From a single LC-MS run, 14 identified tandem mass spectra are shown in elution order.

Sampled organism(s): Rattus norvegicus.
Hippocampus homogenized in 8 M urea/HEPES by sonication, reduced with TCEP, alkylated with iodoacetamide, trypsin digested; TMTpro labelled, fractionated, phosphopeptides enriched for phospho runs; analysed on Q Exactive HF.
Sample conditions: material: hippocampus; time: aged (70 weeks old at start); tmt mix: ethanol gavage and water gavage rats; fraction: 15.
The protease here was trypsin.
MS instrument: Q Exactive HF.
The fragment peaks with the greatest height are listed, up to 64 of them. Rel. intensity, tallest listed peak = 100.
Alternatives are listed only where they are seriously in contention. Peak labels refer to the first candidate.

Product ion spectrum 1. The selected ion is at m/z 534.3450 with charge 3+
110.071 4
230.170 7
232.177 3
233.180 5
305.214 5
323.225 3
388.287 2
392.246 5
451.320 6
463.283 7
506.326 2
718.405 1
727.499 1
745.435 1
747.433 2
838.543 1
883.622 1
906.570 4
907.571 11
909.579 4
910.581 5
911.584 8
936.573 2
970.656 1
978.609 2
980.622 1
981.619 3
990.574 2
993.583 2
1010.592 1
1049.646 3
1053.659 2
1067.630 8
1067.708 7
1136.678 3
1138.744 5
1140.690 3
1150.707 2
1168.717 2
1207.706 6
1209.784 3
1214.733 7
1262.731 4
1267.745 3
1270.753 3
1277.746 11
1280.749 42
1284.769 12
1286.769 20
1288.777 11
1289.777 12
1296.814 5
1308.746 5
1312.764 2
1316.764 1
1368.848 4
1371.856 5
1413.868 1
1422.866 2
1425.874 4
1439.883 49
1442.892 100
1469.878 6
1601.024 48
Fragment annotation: 451.320 y1+; 883.622 y2+; 970.656 y3+; 1067.708 y4+; 1138.744 y5+; 1209.784 y6+; 392.246 b1+; 463.283 b2+; 718.405 b5+; 1150.707 b6+; 506.326 a3+; 1601.024 p+; 305.214 cleaved tag
Top hit: [+304.2071]-SAAPSK[+304.2071]K[+304.2071]
Confidence: fairly confident

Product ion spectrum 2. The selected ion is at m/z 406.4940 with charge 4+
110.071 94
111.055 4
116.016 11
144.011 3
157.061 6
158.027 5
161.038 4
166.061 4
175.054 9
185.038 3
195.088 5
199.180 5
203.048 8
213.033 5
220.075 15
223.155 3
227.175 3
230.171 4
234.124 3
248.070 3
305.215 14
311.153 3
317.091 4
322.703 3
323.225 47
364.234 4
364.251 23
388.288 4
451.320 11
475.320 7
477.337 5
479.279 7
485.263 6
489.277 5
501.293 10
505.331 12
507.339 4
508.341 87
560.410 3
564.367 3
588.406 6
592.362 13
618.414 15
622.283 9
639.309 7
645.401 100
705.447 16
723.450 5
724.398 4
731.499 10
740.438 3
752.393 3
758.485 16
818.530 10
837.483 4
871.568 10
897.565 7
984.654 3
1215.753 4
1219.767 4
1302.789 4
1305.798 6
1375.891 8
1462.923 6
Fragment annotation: 451.320 y1+; 508.341 y2+; 645.401 y3+; 758.485 y4+; 871.568 y5+; 984.654 y6+; 639.309 b3+; 752.393 b4+; 724.398 a4+; 195.088 internal HG; 199.180 internal IL-CO; 227.175 internal IL; 364.234 internal LLH; 110.071 immonium H; 305.215 cleaved tag
Top hit: [+304.2071]-C[+57.0215]SSILLHGK[+304.2071]
Confidence: confident

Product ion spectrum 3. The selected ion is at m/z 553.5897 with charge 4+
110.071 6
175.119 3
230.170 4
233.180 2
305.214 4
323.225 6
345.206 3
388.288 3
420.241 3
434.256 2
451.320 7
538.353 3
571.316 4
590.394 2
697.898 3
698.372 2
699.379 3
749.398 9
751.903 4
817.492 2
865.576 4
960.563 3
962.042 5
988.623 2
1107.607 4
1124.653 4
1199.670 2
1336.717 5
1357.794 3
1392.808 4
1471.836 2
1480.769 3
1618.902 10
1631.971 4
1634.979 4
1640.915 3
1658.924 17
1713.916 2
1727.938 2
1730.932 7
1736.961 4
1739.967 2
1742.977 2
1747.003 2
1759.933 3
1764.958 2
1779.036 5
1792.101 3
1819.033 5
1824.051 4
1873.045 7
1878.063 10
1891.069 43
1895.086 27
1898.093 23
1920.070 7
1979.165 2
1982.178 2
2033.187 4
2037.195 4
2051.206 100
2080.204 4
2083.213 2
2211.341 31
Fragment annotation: 451.320 y1+; 988.623 y7+; 1792.101 y13+; 420.241 b1+; 1124.653 b6+; 697.898 b10++; 590.394 y2-NH3+; 2211.341 p+; 305.214 cleaved tag
Top hit: [+304.2071]-DK[+304.2071]GGSAVGGGPLRK[+304.2071]
Confidence: fairly confident

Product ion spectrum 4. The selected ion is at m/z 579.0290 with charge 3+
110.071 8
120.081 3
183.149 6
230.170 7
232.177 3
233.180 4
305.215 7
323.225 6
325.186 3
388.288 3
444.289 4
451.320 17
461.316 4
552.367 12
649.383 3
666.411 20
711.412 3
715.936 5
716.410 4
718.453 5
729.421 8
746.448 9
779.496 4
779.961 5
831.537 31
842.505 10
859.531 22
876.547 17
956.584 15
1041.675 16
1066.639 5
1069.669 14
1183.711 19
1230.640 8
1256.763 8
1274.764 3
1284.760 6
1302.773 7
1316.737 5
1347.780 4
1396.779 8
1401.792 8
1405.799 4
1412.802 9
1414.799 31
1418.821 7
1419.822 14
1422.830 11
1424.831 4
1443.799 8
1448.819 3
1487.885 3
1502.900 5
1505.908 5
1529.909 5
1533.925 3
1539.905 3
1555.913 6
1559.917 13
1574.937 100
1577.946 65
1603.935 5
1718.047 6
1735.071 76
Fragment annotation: 451.320 y1+; 552.367 y2+; 666.411 y3+; 779.496 y4+; 876.547 y5+; 1274.764 y9+; 461.316 b1+; 746.448 b4+; 859.531 b5+; 956.584 b6+; 1069.669 b7+; 1183.711 b8+; 1284.760 b9+; 649.383 y3-NH3+; 1256.763 y9-H2O+; 729.421 b4-NH3+; 842.505 b5-NH3+; 718.453 a4+; 831.537 a5+; 1041.675 a7+; 1735.071 p+; 325.186 internal PLN; 305.215 cleaved tag
Top hit: [+304.2071]-RPTSLPLNTK[+304.2071]
Confidence: confident

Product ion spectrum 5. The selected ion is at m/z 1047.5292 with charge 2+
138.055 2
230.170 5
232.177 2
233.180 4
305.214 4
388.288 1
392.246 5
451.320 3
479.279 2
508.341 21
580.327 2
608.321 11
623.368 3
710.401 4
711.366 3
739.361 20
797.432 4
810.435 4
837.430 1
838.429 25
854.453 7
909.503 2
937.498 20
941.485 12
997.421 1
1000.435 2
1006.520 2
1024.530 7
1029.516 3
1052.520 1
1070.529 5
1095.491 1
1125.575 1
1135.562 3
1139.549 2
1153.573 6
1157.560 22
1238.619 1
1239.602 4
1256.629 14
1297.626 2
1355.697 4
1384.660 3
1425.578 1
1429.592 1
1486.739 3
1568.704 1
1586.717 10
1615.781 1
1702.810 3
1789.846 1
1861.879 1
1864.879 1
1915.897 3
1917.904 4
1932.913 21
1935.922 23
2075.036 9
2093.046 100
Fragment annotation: 451.320 y1+; 508.341 y2+; 623.368 y3+; 710.401 y4+; 797.432 y5+; 854.453 y6+; 941.485 y7+; 1070.529 y8+; 1157.560 y9+; 1256.629 y10+; 1355.697 y11+; 1486.739 y12+; 1615.781 y13+; 1702.810 y14+; 392.246 b1+; 479.279 b2+; 608.321 b3+; 739.361 b4+; 838.429 b5+; 937.498 b6+; 1024.530 b7+; 1153.573 b8+; 1297.626 b10+; 1384.660 b11+; 1586.717 b13+; 837.430 y6-NH3+; 1052.520 y8-H2O+; 1139.549 y9-H2O+; 1238.619 y10-H2O+; 1239.602 y10-NH3+; 1006.520 b7-H2O+; 1135.562 b8-H2O+; 1568.704 b13-H2O+; 580.327 a3+; 711.366 a4+; 810.435 a5+; 909.503 a6+; 1125.575 a8+; 305.214 cleaved tag
Top hit: [+304.2071]-SSEMVVSESGSSDGK[+304.2071]
Confidence: confident

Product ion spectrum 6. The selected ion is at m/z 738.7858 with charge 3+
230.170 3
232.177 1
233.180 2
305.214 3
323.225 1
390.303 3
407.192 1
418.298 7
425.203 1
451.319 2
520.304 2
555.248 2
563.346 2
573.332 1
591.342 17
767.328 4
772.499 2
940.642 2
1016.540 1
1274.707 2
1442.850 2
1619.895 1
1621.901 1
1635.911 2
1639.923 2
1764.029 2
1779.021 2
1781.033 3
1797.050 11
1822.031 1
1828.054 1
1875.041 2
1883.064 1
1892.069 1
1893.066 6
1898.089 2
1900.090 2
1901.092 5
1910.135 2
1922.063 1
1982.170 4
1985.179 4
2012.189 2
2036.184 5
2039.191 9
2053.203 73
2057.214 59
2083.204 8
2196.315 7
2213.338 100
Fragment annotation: 451.319 y1+; 940.642 y3+; 1442.850 y7+; 1797.050 y10+; 418.298 b1+; 772.499 b4+; 573.332 b7++; 1274.707 b8+; 1764.029 b10+; 390.303 a1+; 305.214 cleaved tag
Top hit: [+304.2071]-IPTRPFEEGK[+304.2071]K[+304.2071]
Confidence: fairly confident

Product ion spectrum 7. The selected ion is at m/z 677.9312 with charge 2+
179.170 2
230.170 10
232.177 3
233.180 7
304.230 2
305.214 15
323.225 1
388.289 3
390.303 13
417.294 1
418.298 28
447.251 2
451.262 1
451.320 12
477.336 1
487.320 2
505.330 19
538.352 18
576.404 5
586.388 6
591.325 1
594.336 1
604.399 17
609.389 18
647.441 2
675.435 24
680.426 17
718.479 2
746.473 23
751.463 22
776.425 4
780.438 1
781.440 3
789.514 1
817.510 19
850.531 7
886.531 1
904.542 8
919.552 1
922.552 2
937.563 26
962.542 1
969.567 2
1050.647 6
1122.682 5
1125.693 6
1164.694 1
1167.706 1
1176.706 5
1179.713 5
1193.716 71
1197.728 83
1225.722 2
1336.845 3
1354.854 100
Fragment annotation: 451.320 y1+; 538.352 y2+; 609.389 y3+; 680.426 y4+; 751.463 y5+; 850.531 y6+; 937.563 y7+; 418.298 b1+; 505.330 b2+; 604.399 b3+; 675.435 b4+; 746.473 b5+; 817.510 b6+; 904.542 b7+; 919.552 y7-H2O+; 487.320 b2-H2O+; 586.388 b3-H2O+; 886.531 b7-H2O+; 390.303 a1+; 477.336 a2+; 576.404 a3+; 647.441 a4+; 718.479 a5+; 789.514 a6+; 1354.854 p+; 305.214 cleaved tag
Top hit: [+304.2071]-ISVAAASK[+304.2071]
Confidence: confident

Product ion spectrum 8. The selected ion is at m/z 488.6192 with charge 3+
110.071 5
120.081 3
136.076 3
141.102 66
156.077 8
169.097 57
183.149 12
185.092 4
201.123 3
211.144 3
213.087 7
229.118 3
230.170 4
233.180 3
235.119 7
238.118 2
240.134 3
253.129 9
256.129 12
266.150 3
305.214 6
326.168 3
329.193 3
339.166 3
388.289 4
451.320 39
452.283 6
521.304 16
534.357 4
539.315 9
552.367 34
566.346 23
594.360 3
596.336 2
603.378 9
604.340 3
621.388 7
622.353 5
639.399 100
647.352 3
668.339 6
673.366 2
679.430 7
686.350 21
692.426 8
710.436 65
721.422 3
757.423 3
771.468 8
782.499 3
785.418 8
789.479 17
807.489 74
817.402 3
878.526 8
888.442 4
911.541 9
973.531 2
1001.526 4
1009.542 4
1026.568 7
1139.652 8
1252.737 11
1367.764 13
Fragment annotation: 451.320 y1+; 566.346 y2+; 679.430 y3+; 452.283 b1+; 539.315 b2+; 686.350 b3+; 785.418 b4+; 521.304 b2-H2O+; 622.353 b3-CH4SO+; 668.339 b3-H2O+; 721.422 b4-CH4SO+; 757.423 a4+; 120.081 immonium F; 305.214 cleaved tag
Top hit: [+304.2071]-FSM[+15.9949]VIDK[+304.2071]
Confidence: confident

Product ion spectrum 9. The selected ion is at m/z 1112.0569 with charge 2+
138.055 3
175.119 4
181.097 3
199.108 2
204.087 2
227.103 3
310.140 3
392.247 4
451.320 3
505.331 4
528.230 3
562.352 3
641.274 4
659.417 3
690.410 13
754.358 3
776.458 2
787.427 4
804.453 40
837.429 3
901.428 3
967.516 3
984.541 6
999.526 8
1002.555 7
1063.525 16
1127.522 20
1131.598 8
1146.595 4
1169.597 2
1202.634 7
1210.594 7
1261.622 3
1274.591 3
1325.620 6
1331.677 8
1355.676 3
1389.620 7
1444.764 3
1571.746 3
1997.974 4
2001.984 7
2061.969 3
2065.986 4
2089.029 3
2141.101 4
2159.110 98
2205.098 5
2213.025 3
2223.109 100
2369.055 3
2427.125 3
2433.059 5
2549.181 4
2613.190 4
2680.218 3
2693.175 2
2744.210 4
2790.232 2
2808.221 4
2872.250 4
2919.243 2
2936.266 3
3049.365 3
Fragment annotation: 175.119 y1+; 1169.597 y10+; 1355.676 y11+; 1571.746 y13+; 392.247 b1+; 2223.109 p+
Top hit: [+304.2071]-SM[+15.9949]LSEWFSSGFLNLER
Confidence: fairly confident

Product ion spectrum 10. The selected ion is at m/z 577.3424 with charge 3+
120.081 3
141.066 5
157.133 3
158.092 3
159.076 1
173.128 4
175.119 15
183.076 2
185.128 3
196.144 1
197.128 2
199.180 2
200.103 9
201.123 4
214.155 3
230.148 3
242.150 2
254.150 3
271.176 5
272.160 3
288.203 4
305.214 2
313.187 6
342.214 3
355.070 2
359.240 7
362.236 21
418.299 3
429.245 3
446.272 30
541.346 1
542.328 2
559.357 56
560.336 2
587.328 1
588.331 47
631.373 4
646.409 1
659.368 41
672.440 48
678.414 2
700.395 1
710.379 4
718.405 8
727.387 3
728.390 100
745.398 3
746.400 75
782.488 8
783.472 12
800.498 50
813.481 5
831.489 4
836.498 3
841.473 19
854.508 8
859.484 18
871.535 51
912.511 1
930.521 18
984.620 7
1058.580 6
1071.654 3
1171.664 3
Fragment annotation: 175.119 y1+; 288.203 y2+; 359.240 y3+; 446.272 y4+; 559.357 y5+; 672.440 y6+; 800.498 y7+; 871.535 y8+; 984.620 y9+; 1071.654 y10+; 362.236 b1+; 588.331 b3+; 659.368 b4+; 746.400 b5+; 859.484 b6+; 930.521 b7+; 1058.580 b8+; 1171.664 b9+; 158.092 y1-NH3+; 271.176 y2-NH3+; 342.214 y3-NH3+; 429.245 y4-NH3+; 541.346 y5-H2O+; 542.328 y5-NH3+; 782.488 y7-H2O+; 783.472 y7-NH3+; 854.508 y8-NH3+; 728.390 b5-H2O+; 841.473 b6-H2O+; 912.511 b7-H2O+; 560.336 a3+; 631.373 a4+; 718.405 a5+; 831.489 a6+; 141.066 internal AS-H2O; 157.133 internal LA-CO; 159.076 internal AS; 173.128 internal SL-CO; 185.128 internal LA; 200.103 internal AQ; 201.123 internal SL; 214.155 internal QL-CO; 242.150 internal QL; 254.150 internal ASL-H2O; 272.160 internal ASL; 313.187 internal LAQ; 305.214 cleaved tag
Top hit: [+304.2071]-GPEASLAQLISALR
Confidence: confident

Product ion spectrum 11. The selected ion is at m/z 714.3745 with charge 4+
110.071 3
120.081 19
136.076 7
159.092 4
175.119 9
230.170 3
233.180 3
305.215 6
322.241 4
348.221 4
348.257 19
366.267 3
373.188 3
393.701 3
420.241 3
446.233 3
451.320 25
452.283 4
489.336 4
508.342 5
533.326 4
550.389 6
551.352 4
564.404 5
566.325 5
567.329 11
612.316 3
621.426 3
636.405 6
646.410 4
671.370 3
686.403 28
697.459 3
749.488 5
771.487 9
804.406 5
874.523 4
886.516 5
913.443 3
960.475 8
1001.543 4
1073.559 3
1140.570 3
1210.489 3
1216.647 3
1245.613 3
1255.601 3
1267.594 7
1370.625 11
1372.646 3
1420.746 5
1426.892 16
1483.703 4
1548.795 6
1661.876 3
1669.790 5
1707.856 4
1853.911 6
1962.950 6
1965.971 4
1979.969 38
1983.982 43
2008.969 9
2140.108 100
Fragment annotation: 451.320 y1+; 550.389 y2+; 697.459 y3+; 452.283 b1+; 612.316 b2+; 913.443 b5+; 2008.969 b16-H2O+; 120.081 immonium F; 305.215 cleaved tag
Top hit: [+304.2071]-FC[+57.0215]VSDTENNLGFALGPMFVK[+304.2071]
Confidence: fairly confident

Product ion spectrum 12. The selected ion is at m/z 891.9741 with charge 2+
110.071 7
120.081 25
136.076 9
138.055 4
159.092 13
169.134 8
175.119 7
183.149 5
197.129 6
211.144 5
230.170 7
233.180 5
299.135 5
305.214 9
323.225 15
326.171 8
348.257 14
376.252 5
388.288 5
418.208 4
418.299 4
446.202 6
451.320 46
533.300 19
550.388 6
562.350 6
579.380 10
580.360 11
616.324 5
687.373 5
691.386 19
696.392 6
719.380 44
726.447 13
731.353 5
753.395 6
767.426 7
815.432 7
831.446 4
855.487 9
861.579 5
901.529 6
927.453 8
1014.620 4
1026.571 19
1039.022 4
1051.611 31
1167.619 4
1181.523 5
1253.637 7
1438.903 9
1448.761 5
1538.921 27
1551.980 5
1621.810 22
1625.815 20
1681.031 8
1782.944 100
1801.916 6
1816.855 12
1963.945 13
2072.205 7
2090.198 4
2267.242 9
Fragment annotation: 175.119 y1+; 616.324 y4+; 731.353 y5+; 1181.523 y9+; 376.252 b1+; 1167.619 b8+; 348.257 a1+; 1782.944 p+; 120.081 immonium F; 305.214 cleaved tag
Top hit: [+304.2071]-ALIFSTDDFFFR
Confidence: fairly confident

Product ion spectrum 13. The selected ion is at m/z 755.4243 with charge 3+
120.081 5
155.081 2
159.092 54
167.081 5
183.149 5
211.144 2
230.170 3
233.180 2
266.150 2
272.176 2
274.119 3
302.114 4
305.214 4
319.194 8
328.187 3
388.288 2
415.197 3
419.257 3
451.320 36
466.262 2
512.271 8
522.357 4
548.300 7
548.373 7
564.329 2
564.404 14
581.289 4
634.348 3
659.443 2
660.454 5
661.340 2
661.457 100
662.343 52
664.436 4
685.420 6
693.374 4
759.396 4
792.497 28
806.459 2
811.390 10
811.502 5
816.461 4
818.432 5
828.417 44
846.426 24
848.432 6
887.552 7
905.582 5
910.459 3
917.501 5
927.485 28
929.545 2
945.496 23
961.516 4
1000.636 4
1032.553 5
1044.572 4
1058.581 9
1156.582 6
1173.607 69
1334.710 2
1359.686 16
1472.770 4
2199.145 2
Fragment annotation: 451.320 y1+; 564.404 y2+; 661.457 y3+; 792.497 y4+; 905.582 y5+; 419.257 b1+; 548.300 b2+; 662.343 b3+; 759.396 b4+; 846.426 b5+; 945.496 b6+; 1058.581 b7+; 1173.607 b8+; 1359.686 b9+; 1472.770 b10+; 828.417 b5-H2O+; 927.485 b6-H2O+; 1156.582 b8-NH3+; 634.348 a3+; 818.432 a5+; 917.501 a6+; 183.149 internal PL-CO; 211.144 internal PL; 274.119 internal DW-CO; 302.114 internal DW; 328.187 internal VLD; 415.197 internal LDW; 512.271 internal PSVLD; 159.092 immonium W; 305.214 cleaved tag
Top hit: [+304.2071]-NENPSVLDWLMPLK[+304.2071]
Confidence: confident

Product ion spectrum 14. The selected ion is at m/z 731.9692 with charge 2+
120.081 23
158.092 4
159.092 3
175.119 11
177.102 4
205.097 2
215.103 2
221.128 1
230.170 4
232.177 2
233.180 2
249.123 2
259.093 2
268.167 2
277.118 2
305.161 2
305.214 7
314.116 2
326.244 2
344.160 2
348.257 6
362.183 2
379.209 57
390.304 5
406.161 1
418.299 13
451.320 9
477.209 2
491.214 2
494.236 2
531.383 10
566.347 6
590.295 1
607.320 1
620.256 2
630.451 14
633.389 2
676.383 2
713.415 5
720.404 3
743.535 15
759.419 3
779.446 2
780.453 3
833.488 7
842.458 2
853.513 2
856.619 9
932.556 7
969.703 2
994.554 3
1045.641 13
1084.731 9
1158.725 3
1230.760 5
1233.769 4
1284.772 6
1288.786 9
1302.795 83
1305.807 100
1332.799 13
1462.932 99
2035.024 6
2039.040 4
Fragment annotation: 175.119 y1+; 379.209 y3+; 494.236 y4+; 607.320 y5+; 720.404 y6+; 833.488 y7+; 932.556 y8+; 1045.641 y9+; 418.299 b1+; 531.383 b2+; 630.451 b3+; 743.535 b4+; 856.619 b5+; 969.703 b6+; 1084.731 b7+; 158.092 y1-NH3+; 305.161 y2-NH3+; 362.183 y3-NH3+; 477.209 y4-NH3+; 590.295 y5-NH3+; 390.304 a1+; 1462.932 p+; 326.244 internal LVL; 120.081 immonium F; 305.214 cleaved tag
Top hit: [+304.2071]-LLVLLLDGFR
Confidence: confident